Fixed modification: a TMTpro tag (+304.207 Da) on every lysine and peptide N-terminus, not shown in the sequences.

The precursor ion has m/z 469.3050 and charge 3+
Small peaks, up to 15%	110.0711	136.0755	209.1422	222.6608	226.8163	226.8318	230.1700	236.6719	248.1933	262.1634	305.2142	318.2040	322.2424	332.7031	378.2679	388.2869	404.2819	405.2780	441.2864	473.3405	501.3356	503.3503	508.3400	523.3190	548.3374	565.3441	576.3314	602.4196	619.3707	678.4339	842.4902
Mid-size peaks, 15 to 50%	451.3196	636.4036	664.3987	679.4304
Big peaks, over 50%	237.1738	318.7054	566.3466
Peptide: VVVPAQGK [0.98]
PTMs: only the fixed ones
Formula: C52[13C]14H114N12[15N]4O16
Calculated mass: 1404.8950 Da
Share of listed intensity explained: 37%
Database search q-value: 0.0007
Observed mass: 1404.893 Da
Residues the ladder does not order: P4-A5
What each peak is: y3^2+ (318.7054), y1 (451.3196), y3 (636.4036), whole tag (305.2142), b3 (602.4196), b2 (503.3503), y2 (508.3400), b1 (404.2819), y3-NH3 (619.3707)

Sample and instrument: Digestion protease: trypsin. The measurements were made on Orbitrap Fusion Lumos.